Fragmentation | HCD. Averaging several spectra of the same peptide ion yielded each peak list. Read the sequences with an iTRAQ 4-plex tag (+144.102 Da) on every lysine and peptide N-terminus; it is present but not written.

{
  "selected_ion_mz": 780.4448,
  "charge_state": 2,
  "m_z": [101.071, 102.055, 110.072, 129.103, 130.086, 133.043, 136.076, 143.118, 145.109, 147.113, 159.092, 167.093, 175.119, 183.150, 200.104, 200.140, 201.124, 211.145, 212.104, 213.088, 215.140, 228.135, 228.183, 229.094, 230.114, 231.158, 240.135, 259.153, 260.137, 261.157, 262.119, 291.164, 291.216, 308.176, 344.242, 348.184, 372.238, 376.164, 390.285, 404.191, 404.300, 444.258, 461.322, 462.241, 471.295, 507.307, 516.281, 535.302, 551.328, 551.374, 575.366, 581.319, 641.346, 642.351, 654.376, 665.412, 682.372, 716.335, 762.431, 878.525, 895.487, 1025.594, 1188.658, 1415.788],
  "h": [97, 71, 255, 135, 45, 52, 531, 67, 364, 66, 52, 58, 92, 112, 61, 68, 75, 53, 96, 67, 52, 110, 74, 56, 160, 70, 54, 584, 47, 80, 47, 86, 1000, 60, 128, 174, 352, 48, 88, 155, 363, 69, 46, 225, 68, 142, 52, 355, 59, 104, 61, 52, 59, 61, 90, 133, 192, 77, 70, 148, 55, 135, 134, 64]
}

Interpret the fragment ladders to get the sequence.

With m/z 780.4448 and charge 2+, the precursor has a neutral mass of 1558.875 Da.

y ions in order from the C-terminus, measured from water plus a proton (19.018):
y1 291.216: +272.198 = K(+144.10)
y2 404.300: +113.084 = L/I
y3 551.374: +147.074 = F
y4 665.412: +114.038 = N
y6 878.525: +213.113 = a mass that would fit G + R, or N + V
y7 1025.594: +147.069 = F
y8 1188.658: +163.064 = Y
What remains between the final y ion and the whole peptide (MH+)? 371.22 = a mass that would fit A + R, or L/I + N, or Q + V, after taking off the terminal +144.10

The b-ion series, read from the N-terminus, with a start of 1.007 (one proton):
b1 259.153: +258.146 = N with the terminal +144.10
b2 372.238: +113.085 = L/I
b3 535.302: +163.064 = Y
b4 682.372: +147.070 = F
b6 895.487: +213.115 = a mass that would fit G + R, or N + V

These singly charged ions give only part of the sequence: NLYF<gap 213.115>NFLK. Any L could be I.

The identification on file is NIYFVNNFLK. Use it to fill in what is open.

- VN: calculated 213.111, observed 213.115
Whole peptide: calculated 1558.875 Da, measured 1558.875.

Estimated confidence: 0.99
Peak annotations: 291.216 = y1 | 259.153 = b1 | 136.076 = imm Y | 145.109 = whole tag | 404.300 = y2 | 535.302 = b3 | 372.238 = b2 | 682.372 = b4 | 878.525 = y6 | 507.307 = a3 | 1025.594 = y7 | 1188.658 = y8 | 665.412 = y4 | 344.242 = a2 | 551.374 = y3 | 654.376 = a4 | 261.157 = int FL | 762.431 = y5-NH3 | 231.158 = a1 | 229.094 = int NN | 895.487 = b6 | 376.164 = int NNF | 262.119 = int NF